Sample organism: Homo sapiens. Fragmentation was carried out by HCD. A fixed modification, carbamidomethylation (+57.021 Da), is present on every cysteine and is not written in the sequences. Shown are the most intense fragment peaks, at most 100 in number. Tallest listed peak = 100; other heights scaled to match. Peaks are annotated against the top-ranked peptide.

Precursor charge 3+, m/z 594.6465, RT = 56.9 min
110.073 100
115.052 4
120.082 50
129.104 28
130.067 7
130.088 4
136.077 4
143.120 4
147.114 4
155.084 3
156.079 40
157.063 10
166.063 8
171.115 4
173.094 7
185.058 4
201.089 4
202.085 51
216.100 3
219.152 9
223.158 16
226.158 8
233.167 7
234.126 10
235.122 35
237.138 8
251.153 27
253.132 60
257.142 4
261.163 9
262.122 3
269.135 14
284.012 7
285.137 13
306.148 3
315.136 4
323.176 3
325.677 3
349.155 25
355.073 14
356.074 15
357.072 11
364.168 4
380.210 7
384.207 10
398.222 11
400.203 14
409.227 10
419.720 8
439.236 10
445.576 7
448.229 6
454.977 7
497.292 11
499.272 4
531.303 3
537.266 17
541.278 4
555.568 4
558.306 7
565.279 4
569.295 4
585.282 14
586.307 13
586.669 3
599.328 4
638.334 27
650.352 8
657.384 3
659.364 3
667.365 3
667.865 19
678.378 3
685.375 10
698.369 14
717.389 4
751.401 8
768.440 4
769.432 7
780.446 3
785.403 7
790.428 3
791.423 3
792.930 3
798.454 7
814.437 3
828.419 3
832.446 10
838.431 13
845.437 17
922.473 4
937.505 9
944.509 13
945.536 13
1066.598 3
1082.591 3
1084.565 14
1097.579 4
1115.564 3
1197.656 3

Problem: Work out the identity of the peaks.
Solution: 156.079 y1+ | 253.132 y2+ | 400.203 y3+ | 537.266 y4+ | 269.135 y4++ | 650.352 y5+ | 325.677 y5++ | 751.401 y6+ | 838.431 y7+ | 419.720 y7++ | 937.505 y8+ | 1084.565 y9+ | 1197.656 y10+ | 599.328 y10++ | 667.865 y11++ | 717.389 y12++ | 202.085 b2+ | 349.155 b3+ | 448.229 b4+ | 585.282 b5+ | 698.369 b6+ | 845.437 b7+ | 944.509 b8+ | 235.122 y2-H2O+ | 185.058 b2-NH3+ | 828.419 b7-NH3+ | 1115.564 b10-NH3+ | 223.158 internal HL-CO | 233.167 internal LF-CO | 234.126 internal NF-CO | 237.138 internal VH | 251.153 internal HL | 257.142 internal HF-CO | 261.163 internal LF | 262.122 internal NF | 285.137 internal HF | 384.207 internal FVH | 398.222 internal HLF | 439.236 internal STLH | 497.292 internal FVHL | 499.272 internal TLHF | 110.073 imm(H) | 120.082 imm(F)

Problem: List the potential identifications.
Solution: {"SNFVHLFVSTLHFPH": "99%"}

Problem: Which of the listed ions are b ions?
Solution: b2, b3, b4, b5, b6, b7 and b8.